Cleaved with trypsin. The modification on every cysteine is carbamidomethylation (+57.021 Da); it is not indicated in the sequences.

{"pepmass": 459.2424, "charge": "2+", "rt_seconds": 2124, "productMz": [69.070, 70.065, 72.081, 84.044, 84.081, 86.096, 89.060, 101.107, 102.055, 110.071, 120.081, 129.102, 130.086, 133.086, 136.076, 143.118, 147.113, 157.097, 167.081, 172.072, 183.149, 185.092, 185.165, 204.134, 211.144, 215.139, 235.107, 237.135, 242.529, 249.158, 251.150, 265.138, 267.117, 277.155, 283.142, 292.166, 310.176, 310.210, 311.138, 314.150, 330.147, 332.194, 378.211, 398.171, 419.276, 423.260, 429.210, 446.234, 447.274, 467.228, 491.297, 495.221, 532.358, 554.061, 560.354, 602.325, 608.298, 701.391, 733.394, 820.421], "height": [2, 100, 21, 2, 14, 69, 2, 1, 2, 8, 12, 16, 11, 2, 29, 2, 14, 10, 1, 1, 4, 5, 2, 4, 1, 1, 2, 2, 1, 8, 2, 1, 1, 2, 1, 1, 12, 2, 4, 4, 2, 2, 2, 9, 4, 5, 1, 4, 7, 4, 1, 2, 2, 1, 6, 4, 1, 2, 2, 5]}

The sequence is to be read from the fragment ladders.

The 2+ precursor at m/z 459.2424 corresponds to a neutral mass of 916.470 Da.

The y-ion series, read from the C-terminus, with a start of 19.018 (water plus a proton):
y1 147.113: +128.095 = K
y2 310.176: +163.063 = Y
y3 423.260: +113.084 = L/I
y5 733.394: +310.134 = possibly F + Y
y6 820.421: +87.027 = S
Remainder from the last y ion to MH+: 97.06 = P

For the b series, read from the N-terminus and start from a proton (1.007):
b2 185.092: +184.085 = possibly P + S
b4 495.221: +310.129 = possibly F + Y
Difference between MH+ less water and the last b ion: 404.25 = an unresolved gap

From these steps alone: PS<gap 310.129>LYK. Any L could be I.

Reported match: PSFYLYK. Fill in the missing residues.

310.129 = FY (calculated 310.132)
Peptide mass: 916.469 Da (calculated).

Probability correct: 98%
Annotated peaks:
imm P	70.07
imm K-NH3	84.08
imm L/I	86.10
imm K	101.11
imm F	120.08
y1-H2O	129.10
y1-NH3	130.09
imm Y	136.08
y1	147.11
a2	157.10
b2-H2O	167.08
b2	185.09
int SF	235.11
int YL-CO	249.16
int YL	277.16
int FY-CO	283.14
y2-H2O	292.17
y2	310.18
int FY	311.14
b3-H2O	314.15
int SFY	398.17
y3	423.26
a4	467.23
b4	495.22
y5	733.39
y6	820.42